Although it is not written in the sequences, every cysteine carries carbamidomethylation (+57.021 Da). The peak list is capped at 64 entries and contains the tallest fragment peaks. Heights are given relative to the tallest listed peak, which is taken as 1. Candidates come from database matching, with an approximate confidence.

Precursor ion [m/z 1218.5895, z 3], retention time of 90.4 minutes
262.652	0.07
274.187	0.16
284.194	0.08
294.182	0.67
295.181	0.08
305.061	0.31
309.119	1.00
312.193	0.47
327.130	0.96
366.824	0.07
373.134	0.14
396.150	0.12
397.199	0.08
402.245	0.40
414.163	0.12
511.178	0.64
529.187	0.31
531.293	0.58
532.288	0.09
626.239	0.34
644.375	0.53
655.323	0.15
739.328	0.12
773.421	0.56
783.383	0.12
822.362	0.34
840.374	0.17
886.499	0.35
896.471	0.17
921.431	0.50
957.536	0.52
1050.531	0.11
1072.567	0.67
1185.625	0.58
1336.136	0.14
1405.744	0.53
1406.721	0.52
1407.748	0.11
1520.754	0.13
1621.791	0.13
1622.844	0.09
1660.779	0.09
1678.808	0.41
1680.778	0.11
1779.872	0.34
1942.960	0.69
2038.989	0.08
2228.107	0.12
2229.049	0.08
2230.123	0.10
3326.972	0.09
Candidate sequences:
  QSQSDPLTVEDQVATIYTGTNGYLDALEIEQVR: probable
PTMs: none | Calculated monoisotopic mass: 3652.7744 Da | Error: -7.6 ppm | Explained intensity: 53% | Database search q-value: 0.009 | Observed mass: 3652.747 Da
Matched peaks: y2 at 274.187 | int. PLT-H2O at 294.182 | int. PLT at 312.193 | b3-NH3 at 327.130 | int. EDQ at 373.134 | y3 at 402.245 | b4-NH3 at 414.163 | b5-NH3 at 529.187 | y4 at 531.293 | b6-NH3 at 626.239 | y5 at 644.375 | b7-NH3 at 739.328 | y6 at 773.421 | b8-NH3 at 840.374 | y7 at 886.499 | y8 at 957.536 | y9 at 1072.567 | y10 at 1185.625 | y12 at 1405.744

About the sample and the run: Proteins were subjected to digestion with trypsin. Measured on Q Exactive HF (HCD).